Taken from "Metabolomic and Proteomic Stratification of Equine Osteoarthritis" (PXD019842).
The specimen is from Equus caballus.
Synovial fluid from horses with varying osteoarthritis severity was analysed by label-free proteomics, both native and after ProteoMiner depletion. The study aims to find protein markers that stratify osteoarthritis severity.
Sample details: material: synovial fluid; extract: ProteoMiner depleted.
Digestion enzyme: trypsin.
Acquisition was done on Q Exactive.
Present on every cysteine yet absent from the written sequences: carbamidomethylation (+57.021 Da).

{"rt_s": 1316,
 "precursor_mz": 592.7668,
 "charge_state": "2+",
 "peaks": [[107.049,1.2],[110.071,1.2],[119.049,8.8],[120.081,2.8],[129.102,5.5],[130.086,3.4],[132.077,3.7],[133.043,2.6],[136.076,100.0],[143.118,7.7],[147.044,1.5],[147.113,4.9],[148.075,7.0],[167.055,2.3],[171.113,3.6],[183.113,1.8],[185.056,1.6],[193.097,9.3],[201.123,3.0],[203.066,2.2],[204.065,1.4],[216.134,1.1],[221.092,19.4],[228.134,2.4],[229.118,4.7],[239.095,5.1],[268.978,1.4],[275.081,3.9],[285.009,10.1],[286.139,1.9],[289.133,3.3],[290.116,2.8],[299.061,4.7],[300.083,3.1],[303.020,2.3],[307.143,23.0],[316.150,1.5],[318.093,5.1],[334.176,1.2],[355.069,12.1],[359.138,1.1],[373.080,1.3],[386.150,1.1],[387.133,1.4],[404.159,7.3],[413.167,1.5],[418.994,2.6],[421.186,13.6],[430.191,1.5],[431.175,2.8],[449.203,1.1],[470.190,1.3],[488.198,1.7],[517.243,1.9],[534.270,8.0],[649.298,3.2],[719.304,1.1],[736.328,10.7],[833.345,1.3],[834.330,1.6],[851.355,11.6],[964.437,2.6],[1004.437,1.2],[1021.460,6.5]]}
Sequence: YGLDSDLNCK, 99%
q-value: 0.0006; Measured neutral mass: 1183.519 Da
Ions assigned: 129.102 [y_1-H2O], 130.086 [y_1-NH3], 133.043 [imm C(cam)], 136.076 [imm Y], 143.118 [internal GL-CO], 147.113 [y_1], 171.113 [internal GL], 185.056 [internal DS-H2O], 193.097 [a_2], 201.123 [internal LD-CO], 203.066 [internal DS], 221.092 [b_2], 228.134 [internal LN], 229.118 [internal LD], 275.081 [internal NC], 286.139 [internal GLD], 289.133 [y_2-H2O], 290.116 [y_2-NH3], 300.083 [internal DSD-H2O], 307.143 [y_2], 316.150 [y_5-H2O++], 318.093 [internal DSD], 334.176 [b_3], 404.159 [y_3-NH3], 421.186 [y_3], 430.191 [internal SDLN], 431.175 [internal LDSD], 449.203 [b_4], 517.243 [y_4-NH3], 534.270 [y_4], 649.298 [y_5], 719.304 [y_6-NH3], 736.328 [y_6], 833.345 [y_7-H2O], 834.330 [y_7-NH3], 851.355 [y_7], 964.437 [y_8], 1004.437 [y_9-NH3], 1021.460 [y_9]